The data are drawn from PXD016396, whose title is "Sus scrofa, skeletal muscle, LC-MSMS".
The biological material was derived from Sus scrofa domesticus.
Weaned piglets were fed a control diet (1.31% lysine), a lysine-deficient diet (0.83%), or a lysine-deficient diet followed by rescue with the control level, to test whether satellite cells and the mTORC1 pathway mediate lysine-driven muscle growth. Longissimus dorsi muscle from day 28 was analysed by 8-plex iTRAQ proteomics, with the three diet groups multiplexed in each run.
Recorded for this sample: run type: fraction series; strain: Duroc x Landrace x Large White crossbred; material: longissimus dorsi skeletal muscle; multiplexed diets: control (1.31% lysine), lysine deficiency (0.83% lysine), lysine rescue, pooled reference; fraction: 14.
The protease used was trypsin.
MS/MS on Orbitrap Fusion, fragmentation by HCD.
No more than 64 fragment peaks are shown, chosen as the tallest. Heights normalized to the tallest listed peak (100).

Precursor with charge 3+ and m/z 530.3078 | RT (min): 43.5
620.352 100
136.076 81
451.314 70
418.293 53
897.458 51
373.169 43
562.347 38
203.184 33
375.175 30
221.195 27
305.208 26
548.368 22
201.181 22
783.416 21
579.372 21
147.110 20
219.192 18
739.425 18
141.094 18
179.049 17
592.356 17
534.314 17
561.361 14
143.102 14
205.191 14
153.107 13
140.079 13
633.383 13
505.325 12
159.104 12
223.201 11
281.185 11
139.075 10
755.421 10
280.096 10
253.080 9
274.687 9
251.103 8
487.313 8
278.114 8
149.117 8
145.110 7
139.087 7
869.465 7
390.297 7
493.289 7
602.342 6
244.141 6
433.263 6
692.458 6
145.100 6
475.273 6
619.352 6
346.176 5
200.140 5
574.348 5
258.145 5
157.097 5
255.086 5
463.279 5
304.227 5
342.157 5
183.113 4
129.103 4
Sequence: [iTRAQ8plex]-LSDYNIQK[iTRAQ8plex] (0.50); alternatively [iTRAQ8plex]-LSDYNLQK[iTRAQ8plex] (0.50)
Annotation under the best match: 136.076 imm. Y, 278.114 internal-YN, 390.297 a1, 418.293 b1, 451.314 y1, 487.313 b2-H2O, 505.325 b2, 561.361 y2-H2O, 562.347 y2-NH3, 579.372 y2, 592.356 a3, 602.342 b3-H2O, 620.352 b3, 692.458 y3, 755.421 a4, 783.416 b4, 869.465 a5, 897.458 b5